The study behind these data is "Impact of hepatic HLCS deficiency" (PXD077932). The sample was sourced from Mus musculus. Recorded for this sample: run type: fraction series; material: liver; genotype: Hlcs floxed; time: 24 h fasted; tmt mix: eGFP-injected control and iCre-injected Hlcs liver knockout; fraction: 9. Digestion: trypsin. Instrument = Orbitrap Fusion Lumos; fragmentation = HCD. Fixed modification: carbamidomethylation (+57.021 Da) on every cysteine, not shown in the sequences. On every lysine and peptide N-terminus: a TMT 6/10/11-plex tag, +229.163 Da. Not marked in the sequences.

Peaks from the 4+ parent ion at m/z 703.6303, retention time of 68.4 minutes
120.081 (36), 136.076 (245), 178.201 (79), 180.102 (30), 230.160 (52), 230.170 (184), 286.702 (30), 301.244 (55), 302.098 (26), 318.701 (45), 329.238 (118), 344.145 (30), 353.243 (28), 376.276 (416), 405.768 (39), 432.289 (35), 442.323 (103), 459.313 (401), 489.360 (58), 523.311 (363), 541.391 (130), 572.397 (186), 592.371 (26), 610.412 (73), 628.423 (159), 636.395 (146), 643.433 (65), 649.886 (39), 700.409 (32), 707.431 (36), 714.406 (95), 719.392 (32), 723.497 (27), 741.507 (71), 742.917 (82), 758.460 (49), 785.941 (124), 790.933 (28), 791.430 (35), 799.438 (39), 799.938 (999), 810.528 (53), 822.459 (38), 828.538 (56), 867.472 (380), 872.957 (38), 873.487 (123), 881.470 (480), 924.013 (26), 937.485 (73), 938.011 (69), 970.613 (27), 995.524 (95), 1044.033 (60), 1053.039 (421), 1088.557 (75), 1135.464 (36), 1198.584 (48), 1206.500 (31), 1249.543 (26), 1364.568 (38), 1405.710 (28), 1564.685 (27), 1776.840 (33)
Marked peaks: y1 +K = 376.276 | y2 +M[Oxidation] = 523.311 | y3 +L = 636.395 | y3++ = 318.701 | y4 +A = 707.431 | y5 +D = 822.459 | y6 +D = 937.485 | b1 +V = 329.238 | b2 +L = 442.323 | b3 +V = 541.391 | b4 +S = 628.423 | b5 +L = 741.507 | b6 +S = 828.538 | b8 +AA = 970.613 | b10++ +GR = 592.371 | b11++ +D = 649.886 | b12++ +E = 714.406 | b13++ +G = 742.917 | b14++ +N = 799.938 | b15++ +Y = 881.470 | b16++ +L = 938.011 | b17++ +D = 995.524 | b18++ +D = 1053.039 | b19++ +A = 1088.557 | y2-CH4SO = 459.313 | y3-CH4SO = 572.397 | y3-CH4SO++ = 286.702 | y4-CH4SO = 643.433 | y5-CH4SO = 758.460 | y6-CH4SO = 873.487 | b4-H2O = 610.412 | b5-H2O = 723.497 | b6-H2O = 810.528 | b14-H2O++ = 790.933 | b14-NH3++ = 791.430 | b15-NH3++ = 872.957 | b18-H2O++ = 1044.033 | a1 = 301.244 | internal DEG = 302.098 | internal LDD = 344.145 | Imm-Y = 136.076 | tag ion = 230.170
Rank 1: VLVSLSAAGRDEGNYLDDALM[Oxidation]K, 99%
Modified residues: oxidation on M21
Chemical formula: C116[13C]8H205N29[15N]2O40S
Calculated mass: 2810.4890 Da
Explained intensity: 82%
Bonds covered: 19 of 21
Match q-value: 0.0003
Neutral mass: 2810.492 Da